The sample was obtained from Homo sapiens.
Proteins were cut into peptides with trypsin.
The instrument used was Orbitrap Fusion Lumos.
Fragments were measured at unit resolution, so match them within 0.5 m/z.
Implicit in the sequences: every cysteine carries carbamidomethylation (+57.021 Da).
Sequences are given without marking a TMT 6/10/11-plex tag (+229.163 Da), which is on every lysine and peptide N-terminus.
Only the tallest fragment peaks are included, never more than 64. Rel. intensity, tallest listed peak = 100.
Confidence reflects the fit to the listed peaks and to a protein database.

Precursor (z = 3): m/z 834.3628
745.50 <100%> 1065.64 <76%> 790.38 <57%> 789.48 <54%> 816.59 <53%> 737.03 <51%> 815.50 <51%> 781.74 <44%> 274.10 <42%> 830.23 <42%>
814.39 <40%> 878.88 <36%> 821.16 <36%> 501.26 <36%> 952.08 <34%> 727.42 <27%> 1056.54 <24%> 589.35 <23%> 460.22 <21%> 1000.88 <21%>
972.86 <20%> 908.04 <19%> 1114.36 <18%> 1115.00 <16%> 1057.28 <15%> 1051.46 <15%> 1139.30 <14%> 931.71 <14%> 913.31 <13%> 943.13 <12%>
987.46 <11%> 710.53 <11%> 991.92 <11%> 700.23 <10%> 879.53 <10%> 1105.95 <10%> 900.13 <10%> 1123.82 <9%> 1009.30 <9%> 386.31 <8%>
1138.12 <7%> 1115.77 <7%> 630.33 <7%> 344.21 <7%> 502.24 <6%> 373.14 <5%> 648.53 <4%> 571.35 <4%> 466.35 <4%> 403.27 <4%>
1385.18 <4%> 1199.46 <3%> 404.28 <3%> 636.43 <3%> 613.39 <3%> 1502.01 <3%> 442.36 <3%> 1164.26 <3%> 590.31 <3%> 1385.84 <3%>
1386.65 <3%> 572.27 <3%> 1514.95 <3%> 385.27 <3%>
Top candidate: RDEDGESGGQRS(ph)EAEEGEVR
P(correct): 55%
Other candidates: RDEDGES(ph)GGQRSEAEEGEVR [40%]
Localization is not certain.
Measured neutral mass: 2500.067 Da
Peaks accounted for under the best match: 745.50 b4, 1065.64 b18-H3PO4++, 789.48 y7, 737.03 y14-H3PO4++, 274.10 y2, 830.23 y16-H3PO4++, 878.88 y16++, 501.26 b2, 952.08 y18-H3PO4++, 727.42 b4-H2O, 589.35 y5, 460.22 y4, 1000.88 y18++ or b17-H3PO4++, 972.86 b16-H3PO4++, 908.04 b15-H3PO4++, 1114.36 b18++ or b9-H2O, 913.31 b6-H2O, 987.46 y9-H3PO4, 991.92 y18-H2O++, 1009.30 y19-H3PO4++, 630.33 b3, 502.24 b2 13C, 373.14 b4++, 571.35 y5-H2O, 466.35 b6++, 403.27 y3, 636.43 y11-H3PO4++, 613.39 b3-NH3, 442.36 y4-H2O, 1164.26 b19++, 590.31 y5 13C, 1385.84 y13-H3PO4, 1386.65 y13-H3PO4 13C, 385.27 y3-H2O